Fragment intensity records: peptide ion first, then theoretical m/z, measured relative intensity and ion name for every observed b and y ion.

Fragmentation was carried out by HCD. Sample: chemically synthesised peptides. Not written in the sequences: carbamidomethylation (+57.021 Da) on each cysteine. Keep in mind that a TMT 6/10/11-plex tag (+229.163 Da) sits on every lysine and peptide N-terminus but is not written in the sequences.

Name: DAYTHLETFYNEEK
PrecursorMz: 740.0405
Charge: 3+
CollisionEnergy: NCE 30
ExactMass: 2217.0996
409.206 / 1000 = b5^2
530.269 / 650 = b7^2
580.793 / 410 = b8^2
680.345 / 370 = b4
465.748 / 340 = b6^2
748.404 / 330 = y4
376.276 / 250 = y1
911.467 / 250 = y5
505.318 / 230 = y2
634.361 / 180 = y3
817.404 / 140 = b5
1058.536 / 110 = y6
579.298 / 100 = b3
654.327 / 100 = b9^2
1159.583 / 100 = y7
1288.626 / 80 = y8
1059.531 / 70 = b7
345.197 / 60 = b1
735.859 / 60 = b10^2
1160.578 / 60 = b8
416.234 / 40 = b2
529.771 / 40 = y6^2
580.295 / 40 = y7^2
792.880 / 30 = b11^2
857.402 / 30 = b12^2
930.488 / 30 = b6
1401.710 / 20 = y9

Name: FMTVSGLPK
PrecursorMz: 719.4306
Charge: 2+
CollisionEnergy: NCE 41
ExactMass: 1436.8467
473.328 / 1000 = y2
377.239 / 430 = b1
609.327 / 350 = b3
508.279 / 320 = b2
852.449 / 280 = b6
376.276 / 170 = y1
708.395 / 150 = b4
795.427 / 150 = b5
730.466 / 120 = y5
965.533 / 80 = b7
643.434 / 70 = y4
586.413 / 40 = y3
829.534 / 30 = y6
930.582 / 30 = y7
1061.623 / 20 = y8

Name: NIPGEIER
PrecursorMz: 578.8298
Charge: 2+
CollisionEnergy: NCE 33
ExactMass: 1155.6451
457.297 / 1000 = b2
175.119 / 890 = y1
700.362 / 760 = y6
344.213 / 660 = b1
740.414 / 610 = b5
417.246 / 370 = y3
982.541 / 300 = b7
853.498 / 210 = b6
813.446 / 160 = y7
611.371 / 90 = b4
304.162 / 50 = y2
603.310 / 50 = y5
554.350 / 20 = b3
350.685 / 10 = y6^2

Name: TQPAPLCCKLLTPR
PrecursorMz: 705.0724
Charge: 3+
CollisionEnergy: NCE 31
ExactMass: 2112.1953
827.970 / 1000 = y12^2
459.276 / 630 = b2
743.925 / 400 = y10^2
627.366 / 340 = b4
921.523 / 330 = b12^2
331.218 / 280 = b1
870.999 / 250 = b11^2
814.457 / 200 = b10^2
892.000 / 200 = y13^2
272.172 / 190 = y2
757.915 / 170 = b9^2
970.049 / 140 = b13^2
1486.844 / 120 = y10
373.219 / 110 = y3
175.119 / 100 = y1
599.388 / 90 = y5
638.857 / 80 = y8^2
779.444 / 70 = y11^2
837.503 / 70 = b6
486.303 / 60 = y4
558.842 / 60 = y7^2
1654.933 / 40 = y12
478.826 / 20 = y6^2
997.534 / 20 = b7
1389.791 / 20 = y9
1557.881 / 10 = y11

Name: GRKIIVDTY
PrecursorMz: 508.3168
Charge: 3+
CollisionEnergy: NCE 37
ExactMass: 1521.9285
620.911 / 1000 = b7^2
182.081 / 425 = y1
513.863 / 275 = b5^2
283.129 / 150 = y2
457.321 / 150 = b4^2
563.397 / 125 = b6^2
222.150 / 50 = b2^2
400.779 / 50 = b3^2
671.435 / 50 = b8^2

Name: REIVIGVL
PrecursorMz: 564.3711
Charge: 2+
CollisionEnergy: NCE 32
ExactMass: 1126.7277
498.824 / 1000 = b7^2
449.290 / 840 = b6^2
420.779 / 260 = b5^2
897.572 / 250 = b6
364.237 / 160 = b4^2
132.102 / 120 = y1
727.466 / 120 = b4
231.170 / 100 = y2
840.550 / 90 = b5
996.640 / 70 = b7
288.192 / 30 = y3
515.314 / 30 = b2
628.398 / 30 = b3
386.271 / 20 = b1
401.276 / 20 = y4

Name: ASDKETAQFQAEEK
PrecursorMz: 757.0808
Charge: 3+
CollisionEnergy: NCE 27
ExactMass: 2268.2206
782.922 / 1000 = b10^2
645.359 / 940 = b8^2
718.893 / 720 = b9^2
705.398 / 660 = y4
883.988 / 520 = y11^2
503.266 / 400 = b3
818.441 / 390 = b11^2
882.962 / 350 = b12^2
581.329 / 340 = b7^2
634.361 / 320 = y3
376.276 / 300 = y1
833.457 / 300 = y5
505.318 / 280 = y2
980.525 / 250 = y6
495.287 / 210 = b5^2
545.811 / 200 = b6^2
947.483 / 190 = b13^2
985.018 / 110 = y13^2
301.207 / 90 = b1
1108.584 / 70 = y7
1179.621 / 60 = y8
430.766 / 40 = b4^2
490.766 / 40 = y6^2
941.502 / 40 = y12^2
989.567 / 40 = b5
1280.668 / 40 = y9
1289.710 / 40 = b8
388.239 / 20 = b2

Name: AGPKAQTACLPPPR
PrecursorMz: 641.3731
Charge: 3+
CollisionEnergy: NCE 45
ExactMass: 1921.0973
466.277 / 1000 = y4
506.321 / 460 = b6^2
592.364 / 450 = b8^2
672.379 / 440 = b9^2
556.845 / 430 = b7^2
175.119 / 410 = y1
301.207 / 310 = b1
406.773 / 310 = b4^2
369.224 / 290 = y3
358.229 / 240 = b2
442.292 / 230 = b5^2
272.172 / 190 = y2
810.429 / 160 = y7
1110.572 / 160 = y10
911.477 / 150 = y8
579.361 / 130 = y5
739.392 / 120 = y6
811.456 / 120 = y13^2
1039.535 / 110 = y9
728.921 / 50 = b10^2
782.945 / 30 = y12^2
1183.720 / 30 = b8
233.642 / 20 = y4^2

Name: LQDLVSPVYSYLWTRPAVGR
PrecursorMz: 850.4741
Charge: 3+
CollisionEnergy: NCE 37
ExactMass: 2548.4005
586.340 / 1000 = b3
798.492 / 710 = b5
885.524 / 680 = b6
982.541 / 670 = y17^2
343.254 / 600 = b1
499.299 / 590 = y5
699.424 / 590 = b4
175.119 / 490 = y1
832.949 / 310 = y14^2
876.465 / 310 = y15^2
1104.084 / 280 = y19^2
1188.152 / 280 = b19^2
1081.646 / 250 = b8
471.313 / 230 = b2
1040.055 / 170 = y18^2
925.999 / 150 = y16^2
528.309 / 120 = y9^2
942.527 / 100 = y8
609.841 / 90 = y10^2
232.140 / 80 = y2
1159.641 / 70 = b18^2
402.246 / 60 = y4
756.448 / 60 = y7

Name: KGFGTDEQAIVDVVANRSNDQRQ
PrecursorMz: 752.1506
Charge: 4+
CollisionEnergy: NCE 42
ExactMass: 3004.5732
431.236 / 1000 = y3
532.811 / 740 = b6^2
303.178 / 540 = y2
661.361 / 520 = b8^2
696.880 / 380 = b9^2
597.332 / 340 = b7^2
643.832 / 130 = y11^2
147.076 / 100 = y1
396.263 / 80 = b3^2
753.422 / 80 = b10^2
322.728 / 70 = b2^2
424.773 / 70 = b4^2
475.297 / 60 = b5^2
747.338 / 60 = y6
587.428 / 50 = b1
860.470 / 50 = b12^2
294.218 / 40 = b1^2
1064.614 / 40 = b6
660.306 / 30 = y5
1193.657 / 30 = b7
546.263 / 20 = y4
701.345 / 20 = y12^2
750.879 / 20 = y13^2
594.297 / 10 = y10^2
791.518 / 10 = b3
802.956 / 10 = b11^2
807.421 / 10 = y14^2
842.940 / 10 = y15^2
1321.715 / 10 = b8

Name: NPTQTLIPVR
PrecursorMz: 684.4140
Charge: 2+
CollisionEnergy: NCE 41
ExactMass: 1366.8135
175.119 / 1000 = y1
344.213 / 910 = b1
1024.615 / 690 = y9
371.240 / 630 = y3
771.420 / 570 = b5
670.372 / 390 = b4
884.504 / 340 = b6
542.314 / 170 = b3
698.456 / 170 = y6
826.515 / 170 = y7
484.324 / 160 = y4
997.588 / 110 = b7
597.408 / 100 = y5
927.562 / 100 = y8
441.266 / 60 = b2
274.187 / 50 = y2

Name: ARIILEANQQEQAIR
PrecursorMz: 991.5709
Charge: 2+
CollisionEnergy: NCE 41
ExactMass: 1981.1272
175.119 / 1000 = y1
487.299 / 470 = y4
619.875 / 410 = b9^2
457.308 / 390 = b2
748.425 / 340 = b11^2
683.904 / 310 = b10^2
925.603 / 280 = b6
1057.538 / 270 = y9
301.207 / 230 = b1
555.845 / 220 = b8^2
812.454 / 200 = b12^2
1110.683 / 190 = b8
359.240 / 170 = y3
1299.665 / 150 = y11
1186.581 / 120 = y10
1412.749 / 120 = y12
288.203 / 110 = y2
847.973 / 100 = b13^2
996.640 / 100 = b7
570.393 / 90 = b3
616.341 / 90 = y5
683.477 / 80 = b4
744.400 / 80 = y6
796.561 / 70 = b5
872.458 / 70 = y7
986.501 / 70 = y8
1525.833 / 70 = y13
498.824 / 60 = b7^2
904.515 / 60 = b14^2
1238.742 / 60 = b9
1495.843 / 60 = b11

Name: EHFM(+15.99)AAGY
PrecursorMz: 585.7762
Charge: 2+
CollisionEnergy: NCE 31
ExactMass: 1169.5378
395.691 / 1000 = b4^2
431.210 / 540 = b5^2
496.272 / 330 = b2
643.340 / 150 = b3
239.103 / 90 = y2
466.729 / 90 = b6^2
182.081 / 70 = y1
495.239 / 60 = b7^2
359.213 / 50 = b1
790.376 / 50 = b4
861.413 / 30 = b5
310.140 / 20 = y3
932.450 / 20 = b6
989.471 / 10 = b7